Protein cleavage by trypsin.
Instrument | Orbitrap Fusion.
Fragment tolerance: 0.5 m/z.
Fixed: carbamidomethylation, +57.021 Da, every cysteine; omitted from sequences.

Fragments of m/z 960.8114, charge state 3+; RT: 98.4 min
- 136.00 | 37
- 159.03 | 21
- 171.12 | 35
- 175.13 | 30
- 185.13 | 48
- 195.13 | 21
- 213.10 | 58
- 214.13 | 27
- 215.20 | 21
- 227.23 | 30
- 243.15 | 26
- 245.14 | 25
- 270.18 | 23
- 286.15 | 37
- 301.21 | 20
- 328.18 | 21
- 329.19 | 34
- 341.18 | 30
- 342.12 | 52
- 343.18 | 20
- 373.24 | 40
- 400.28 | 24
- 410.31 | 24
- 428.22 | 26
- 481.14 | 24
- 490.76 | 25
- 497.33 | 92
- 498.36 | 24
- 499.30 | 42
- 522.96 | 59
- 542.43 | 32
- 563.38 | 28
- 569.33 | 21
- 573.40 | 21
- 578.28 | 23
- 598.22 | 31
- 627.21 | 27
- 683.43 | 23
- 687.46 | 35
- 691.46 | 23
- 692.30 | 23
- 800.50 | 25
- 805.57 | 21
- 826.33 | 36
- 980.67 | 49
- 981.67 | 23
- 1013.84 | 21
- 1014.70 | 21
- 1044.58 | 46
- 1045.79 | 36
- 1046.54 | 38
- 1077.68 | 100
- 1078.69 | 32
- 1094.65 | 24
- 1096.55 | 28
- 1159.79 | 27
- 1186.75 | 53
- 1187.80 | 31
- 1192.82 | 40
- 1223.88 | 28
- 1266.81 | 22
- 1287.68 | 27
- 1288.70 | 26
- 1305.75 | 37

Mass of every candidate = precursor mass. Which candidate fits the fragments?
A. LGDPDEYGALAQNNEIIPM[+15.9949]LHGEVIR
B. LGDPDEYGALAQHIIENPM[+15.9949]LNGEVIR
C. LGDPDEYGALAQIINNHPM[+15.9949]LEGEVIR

LGDPDEYGALAQHIIENPM[+15.9949]LNGEVIR, candidate B. Series b and y, matched ions: 9 for A, 15 for B and 9 for C.

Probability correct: 0.99
Identified fragments:
- immonium Y, 136.00
- b2, 171.12
- y1, 175.13
- y2-18, 270.18
- b3, 286.15
- y9^2, 522.96
- y5, 573.40
- b6, 627.21
- y6, 687.46
- y7, 800.50
- y14^2, 826.33
- y9, 1044.58
- y19^2, 1046.54
- y11, 1287.68
- y11+i, 1288.70